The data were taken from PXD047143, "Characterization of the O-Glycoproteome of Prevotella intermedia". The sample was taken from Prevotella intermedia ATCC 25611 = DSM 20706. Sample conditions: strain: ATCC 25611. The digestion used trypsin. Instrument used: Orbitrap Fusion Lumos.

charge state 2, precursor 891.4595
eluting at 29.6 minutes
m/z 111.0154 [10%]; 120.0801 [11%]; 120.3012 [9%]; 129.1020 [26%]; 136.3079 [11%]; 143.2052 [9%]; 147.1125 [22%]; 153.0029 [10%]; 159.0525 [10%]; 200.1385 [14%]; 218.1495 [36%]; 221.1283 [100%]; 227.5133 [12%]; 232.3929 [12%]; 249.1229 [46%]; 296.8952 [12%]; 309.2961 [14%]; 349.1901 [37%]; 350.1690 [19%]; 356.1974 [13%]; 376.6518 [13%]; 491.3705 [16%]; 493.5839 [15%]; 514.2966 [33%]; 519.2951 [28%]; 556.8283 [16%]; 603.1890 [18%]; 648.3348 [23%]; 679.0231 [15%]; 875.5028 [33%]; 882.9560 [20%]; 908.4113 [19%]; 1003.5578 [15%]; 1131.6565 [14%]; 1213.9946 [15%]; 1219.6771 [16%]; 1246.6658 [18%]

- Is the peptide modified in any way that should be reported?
  The answer is no.

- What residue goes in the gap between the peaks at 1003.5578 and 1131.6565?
  The two peaks differ by 128.0987; this matches lysine (K), residue mass 128.0950.

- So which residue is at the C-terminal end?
  Lysine, i.e. K.

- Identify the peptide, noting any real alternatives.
  TFTDADKQKVEGIMAK (99%)

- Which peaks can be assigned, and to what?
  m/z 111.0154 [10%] [?]; 120.0801 [11%] [immonium F]; 120.3012 [9%] [?]; 129.1020 [26%] [y1-H2O]; 136.3079 [11%] [?]; 143.2052 [9%] [?]; 147.1125 [22%] [y1]; 153.0029 [10%] [?]; 159.0525 [10%] [?]; 200.1385 [14%] [y2-H2O]; 218.1495 [36%] [y2]; 221.1283 [100%] [a2]; 227.5133 [12%] [?]; 232.3929 [12%] [?]; 249.1229 [46%] [b2]; 296.8952 [12%] [?]; 309.2961 [14%] [?]; 349.1901 [37%] [y3]; 350.1690 [19%] [b3]; 356.1974 [13%] [?]; 376.6518 [13%] [?]; 491.3705 [16%] [?]; 493.5839 [15%] [?]; 514.2966 [33%] [?]; 519.2951 [28%] [y5]; 556.8283 [16%] [?]; 603.1890 [18%] [?]; 648.3348 [23%] [y6]; 679.0231 [15%] [?]; 875.5028 [33%] [y8]; 882.9560 [20%] [?]; 908.4113 [19%] [?]; 1003.5578 [15%] [y9]; 1131.6565 [14%] [y10]; 1213.9946 [15%] [?]; 1219.6771 [16%] [?]; 1246.6658 [18%] [?]

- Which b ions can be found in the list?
  b2 and b3.

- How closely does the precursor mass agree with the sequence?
  Calculated m/z: 891.4587; error: +0.8 ppm.